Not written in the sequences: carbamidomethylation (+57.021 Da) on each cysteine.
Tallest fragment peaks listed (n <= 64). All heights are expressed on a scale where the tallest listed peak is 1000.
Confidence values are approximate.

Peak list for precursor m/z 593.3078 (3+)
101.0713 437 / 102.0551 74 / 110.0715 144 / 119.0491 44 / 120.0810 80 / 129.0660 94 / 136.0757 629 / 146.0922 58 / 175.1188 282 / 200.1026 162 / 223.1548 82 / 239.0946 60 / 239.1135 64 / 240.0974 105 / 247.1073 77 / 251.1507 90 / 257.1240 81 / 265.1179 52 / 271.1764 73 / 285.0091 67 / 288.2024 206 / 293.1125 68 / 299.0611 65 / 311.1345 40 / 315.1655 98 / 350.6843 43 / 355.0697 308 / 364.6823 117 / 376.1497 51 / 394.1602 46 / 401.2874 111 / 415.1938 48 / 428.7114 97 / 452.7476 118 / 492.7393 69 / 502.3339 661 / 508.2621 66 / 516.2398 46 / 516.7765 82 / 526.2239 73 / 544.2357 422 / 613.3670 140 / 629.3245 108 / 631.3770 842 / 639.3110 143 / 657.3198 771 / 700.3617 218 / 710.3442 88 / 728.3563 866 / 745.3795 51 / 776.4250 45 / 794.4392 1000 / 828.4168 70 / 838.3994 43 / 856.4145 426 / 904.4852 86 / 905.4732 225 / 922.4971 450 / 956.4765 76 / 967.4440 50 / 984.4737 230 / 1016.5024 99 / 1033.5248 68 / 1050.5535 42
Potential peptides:
  EREELAQQYETILR: 99%
Chemical formula: C76H124N22O27
Theoretical neutral mass: 1776.9006 Da
Precursor mass error: +0.5 ppm
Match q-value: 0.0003
Protein match: Synaptic vesicle glycoprotein 2A (SV2A, F1SDF9)
Residues: 144-157
Taxon: Sus scrofa
Order taken from the database: E1-E3
Annotation:
101.0713 437 imm Q / 102.0551 74 a1 / 110.0715 144 ? / 119.0491 44 ? / 120.0810 80 ? / 129.0660 94 ? / 136.0757 629 imm Y / 146.0922 58 ? / 175.1188 282 y1 / 200.1026 162 internal-AQ / 223.1548 82 ? / 239.0946 60 ? / 239.1135 64 ? / 240.0974 105 ? / 247.1073 77 ? / 251.1507 90 ? / 257.1240 81 internal-QQ / 265.1179 52 internal-YE-CO / 271.1764 73 y2-NH3 / 285.0091 67 ? / 288.2024 206 y2 / 293.1125 68 internal-YE / 299.0611 65 ? / 311.1345 40 ? / 315.1655 98 ? / 350.6843 43 ? / 355.0697 308 ? / 364.6823 117 b6++ / 376.1497 51 internal-YET-H2O / 394.1602 46 internal-YET / 401.2874 111 y3 / 415.1938 48 b3 / 428.7114 97 b7++ / 452.7476 118 y7-H2O++ / 492.7393 69 b8++ / 502.3339 661 y4 / 508.2621 66 ? / 516.2398 46 a4 / 516.7765 82 y8-H2O++ / 526.2239 73 b4-H2O / 544.2357 422 b4 / 613.3670 140 y5-H2O / 629.3245 108 a5 / 631.3770 842 y5 / 639.3110 143 b5-H2O / 657.3198 771 b5 / 700.3617 218 a6 / 710.3442 88 b6-H2O / 728.3563 866 b6 / 745.3795 51 ? / 776.4250 45 y6-H2O / 794.4392 1000 y6 / 828.4168 70 a7 / 838.3994 43 b7-H2O / 856.4145 426 b7 / 904.4852 86 y7-H2O / 905.4732 225 y7-NH3 / 922.4971 450 y7 / 956.4765 76 a8 / 967.4440 50 b8-NH3 / 984.4737 230 b8 / 1016.5024 99 ? / 1033.5248 68 y8-NH3 / 1050.5535 42 y8

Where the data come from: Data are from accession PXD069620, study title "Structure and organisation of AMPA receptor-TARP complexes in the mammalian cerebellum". Derived from Sus scrofa domesticus. Sample conditions: material: cerebellar synaptosome AMPA receptor complexes; treatment: GluA4 nanobody (Nb74) pull-down. The peptides result from digestion with trypsin. Fragmentation was carried out by HCD, with Q Exactive Plus as the instrument.